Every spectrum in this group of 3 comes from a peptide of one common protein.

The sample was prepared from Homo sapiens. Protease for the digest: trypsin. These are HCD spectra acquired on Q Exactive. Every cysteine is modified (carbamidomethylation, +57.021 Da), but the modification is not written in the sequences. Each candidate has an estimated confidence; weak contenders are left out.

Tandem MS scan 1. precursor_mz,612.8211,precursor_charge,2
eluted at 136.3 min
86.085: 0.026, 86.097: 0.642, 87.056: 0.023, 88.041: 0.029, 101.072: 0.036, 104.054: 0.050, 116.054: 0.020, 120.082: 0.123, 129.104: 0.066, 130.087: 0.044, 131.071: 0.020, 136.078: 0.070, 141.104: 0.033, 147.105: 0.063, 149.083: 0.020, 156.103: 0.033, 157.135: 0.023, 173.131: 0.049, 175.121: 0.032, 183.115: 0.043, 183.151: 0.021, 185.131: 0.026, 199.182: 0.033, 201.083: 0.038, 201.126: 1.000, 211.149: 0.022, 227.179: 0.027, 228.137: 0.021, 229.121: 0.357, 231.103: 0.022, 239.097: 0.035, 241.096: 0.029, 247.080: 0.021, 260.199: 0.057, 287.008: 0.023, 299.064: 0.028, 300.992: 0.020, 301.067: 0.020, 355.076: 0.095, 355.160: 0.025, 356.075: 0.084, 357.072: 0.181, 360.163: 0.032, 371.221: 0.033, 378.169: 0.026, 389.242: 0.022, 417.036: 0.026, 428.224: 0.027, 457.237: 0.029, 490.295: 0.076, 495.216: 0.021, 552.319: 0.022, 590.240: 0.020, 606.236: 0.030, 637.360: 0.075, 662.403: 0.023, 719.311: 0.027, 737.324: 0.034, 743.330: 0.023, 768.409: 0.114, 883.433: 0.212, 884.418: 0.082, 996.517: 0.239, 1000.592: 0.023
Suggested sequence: DILDMFTEIK (very high)
Peak identities: 86.10 Imm-L/I | 88.04 a_1 | 104.05 Imm-M | 120.08 Imm-F | 129.10 y_1-18 | 130.09 y_1-17 | 199.18 internal IL-28 | 201.13 a_2 | 227.18 internal IL | 229.12 b_2 | 247.08 internal DM | 260.20 y_2 | 360.16 internal LDM | 378.17 internal FTE | 389.24 y_3 | 457.24 b_4 | 490.30 y_4 | 637.36 y_5 | 768.41 y_6 | 883.43 y_7 | 996.52 y_8

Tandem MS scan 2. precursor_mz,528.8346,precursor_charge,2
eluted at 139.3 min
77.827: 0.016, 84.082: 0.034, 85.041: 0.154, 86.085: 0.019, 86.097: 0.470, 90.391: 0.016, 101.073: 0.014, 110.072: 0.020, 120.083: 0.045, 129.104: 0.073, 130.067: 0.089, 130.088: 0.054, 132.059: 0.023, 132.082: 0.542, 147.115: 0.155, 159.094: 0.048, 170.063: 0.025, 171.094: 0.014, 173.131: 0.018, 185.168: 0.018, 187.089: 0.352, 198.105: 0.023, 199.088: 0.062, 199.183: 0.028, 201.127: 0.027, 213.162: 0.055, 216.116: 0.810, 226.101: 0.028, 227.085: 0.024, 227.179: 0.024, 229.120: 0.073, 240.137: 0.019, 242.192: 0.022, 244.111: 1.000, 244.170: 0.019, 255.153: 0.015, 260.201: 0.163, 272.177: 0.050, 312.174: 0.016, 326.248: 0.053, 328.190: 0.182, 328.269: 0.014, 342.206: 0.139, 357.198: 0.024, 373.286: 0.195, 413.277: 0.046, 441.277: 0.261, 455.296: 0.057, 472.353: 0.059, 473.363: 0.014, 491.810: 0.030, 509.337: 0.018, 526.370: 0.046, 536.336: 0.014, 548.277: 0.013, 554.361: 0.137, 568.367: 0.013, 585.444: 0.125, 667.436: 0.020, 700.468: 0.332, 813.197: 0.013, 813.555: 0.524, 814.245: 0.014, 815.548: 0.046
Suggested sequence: GWLDLVLLK (very high)
Peak identities: 84.08 Imm-K-17 | 86.10 Imm-L/I | 129.10 y_1-18 | 130.09 y_1-17 | 147.12 y_1 | 159.09 Imm-W | 185.17 internal LV-28 | 199.18 internal LL-28 | 201.13 internal LD-28 | 213.16 internal LV | 216.12 a_2 | 226.10 b_2-18 | 227.18 internal LL | 229.12 internal LD | 244.11 b_2 | 260.20 y_2 | 326.25 internal LVL | 328.19 internal DLV | 342.21 internal LDL | 357.20 b_3 | 373.29 y_3 | 441.28 internal LDLV | 472.35 y_4 | 491.81 y_8-17(2+) | 585.44 y_5 | 700.47 y_6 | 813.56 y_7

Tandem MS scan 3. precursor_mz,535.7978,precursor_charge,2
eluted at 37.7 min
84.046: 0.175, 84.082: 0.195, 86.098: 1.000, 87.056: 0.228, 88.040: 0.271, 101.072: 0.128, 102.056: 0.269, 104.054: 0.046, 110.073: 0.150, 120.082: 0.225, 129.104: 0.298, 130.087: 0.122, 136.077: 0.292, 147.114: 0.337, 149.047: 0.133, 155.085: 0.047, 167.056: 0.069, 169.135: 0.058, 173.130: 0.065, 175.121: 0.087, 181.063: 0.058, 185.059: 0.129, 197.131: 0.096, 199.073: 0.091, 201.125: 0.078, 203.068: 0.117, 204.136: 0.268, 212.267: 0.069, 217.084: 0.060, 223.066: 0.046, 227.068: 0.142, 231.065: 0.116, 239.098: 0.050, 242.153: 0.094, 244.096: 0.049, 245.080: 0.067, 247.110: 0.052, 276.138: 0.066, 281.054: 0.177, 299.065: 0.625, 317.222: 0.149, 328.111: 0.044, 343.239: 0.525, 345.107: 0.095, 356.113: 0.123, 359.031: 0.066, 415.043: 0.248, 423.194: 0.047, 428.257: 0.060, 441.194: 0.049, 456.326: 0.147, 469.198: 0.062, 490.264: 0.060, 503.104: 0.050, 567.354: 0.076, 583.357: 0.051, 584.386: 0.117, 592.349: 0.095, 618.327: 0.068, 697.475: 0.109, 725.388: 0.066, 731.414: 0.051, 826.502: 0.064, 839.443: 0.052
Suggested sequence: EDELQIPVK (very high)
Peak identities: 84.05 Imm-E-18 | 84.08 Imm-K-17 | 86.10 Imm-L/I | 88.04 Imm-D | 101.07 Imm-Q | 102.06 a_1 | 129.10 y_1-18 | 130.09 y_1-17 | 147.11 y_1 | 217.08 a_2 | 227.07 b_2-18 | 245.08 b_2 | 343.24 y_3 | 356.11 b_3-18 | 456.33 y_4 | 469.20 b_4-18 | 567.35 y_5-17 | 584.39 y_5 | 697.48 y_6 | 826.50 y_7

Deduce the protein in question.
Adenylosuccinate synthetase isozyme 2 (ADSS2, P30520).

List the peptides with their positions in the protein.
GWLDLVLLK (339-347), DILDMFTEIK (364-373), EDELQIPVK (433-441).

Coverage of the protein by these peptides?
The peptides cover 28 of the 456 residues, i.e. 6%.